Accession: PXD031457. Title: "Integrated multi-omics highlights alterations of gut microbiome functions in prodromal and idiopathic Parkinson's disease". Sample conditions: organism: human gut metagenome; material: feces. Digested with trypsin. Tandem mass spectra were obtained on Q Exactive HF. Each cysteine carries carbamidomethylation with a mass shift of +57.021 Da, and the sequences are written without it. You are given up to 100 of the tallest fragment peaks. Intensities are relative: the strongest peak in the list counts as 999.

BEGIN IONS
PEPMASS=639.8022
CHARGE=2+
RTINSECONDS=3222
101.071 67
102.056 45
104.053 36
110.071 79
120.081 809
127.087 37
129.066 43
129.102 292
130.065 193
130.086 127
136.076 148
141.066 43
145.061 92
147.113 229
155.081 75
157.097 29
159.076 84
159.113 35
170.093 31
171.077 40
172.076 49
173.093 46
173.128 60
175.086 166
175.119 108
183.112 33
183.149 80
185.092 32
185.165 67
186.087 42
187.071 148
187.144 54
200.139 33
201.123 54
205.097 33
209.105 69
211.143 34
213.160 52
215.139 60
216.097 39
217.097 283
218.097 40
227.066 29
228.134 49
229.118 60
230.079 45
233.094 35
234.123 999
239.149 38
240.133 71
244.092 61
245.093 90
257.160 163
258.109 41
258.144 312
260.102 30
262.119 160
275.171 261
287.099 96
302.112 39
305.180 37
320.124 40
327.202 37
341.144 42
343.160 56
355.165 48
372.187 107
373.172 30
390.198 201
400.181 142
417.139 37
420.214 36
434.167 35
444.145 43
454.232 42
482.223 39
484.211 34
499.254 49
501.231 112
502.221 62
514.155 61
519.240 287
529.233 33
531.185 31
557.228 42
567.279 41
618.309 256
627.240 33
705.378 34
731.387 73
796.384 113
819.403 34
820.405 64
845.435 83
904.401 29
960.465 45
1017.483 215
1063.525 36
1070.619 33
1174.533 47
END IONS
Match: NFGDNLVEDQK [99%]
Modifications: none; Formula: C54H83N15O21; Calculated monoisotopic mass: 1277.5888 Da; Cleavages seen: 9 of 10; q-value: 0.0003; Observed mass: 1277.590 Da
Fragment assignments:
101.07: imm. Q
102.06: imm. E
120.08: imm. F
129.10: y1-H2O
130.09: y1-NH3
147.11: y1
185.17: int LV-CO
200.14: int NL-CO
201.12: int VE-CO
205.10: int FG
213.16: int LV
216.10: int DQ-CO
228.13: int NL
229.12: int VE
230.08: int DN
234.12: a2
244.09: int DQ
245.09: b2-NH3
257.16: y2-H2O
258.14: y2-NH3
262.12: b2
275.17: y2
287.10: int GDN
302.11: b3-NH3
320.12: int FGD
327.20: int NLV
343.16: int DNL
372.19: y3-H2O
373.17: y3-NH3
390.20: y3
400.18: int GDNL
417.14: b4-NH3
434.17: b4
501.23: y4-H2O
519.24: y4
531.19: b5-NH3
618.31: y5
731.39: y6
845.44: y7
960.47: y8
1017.48: y9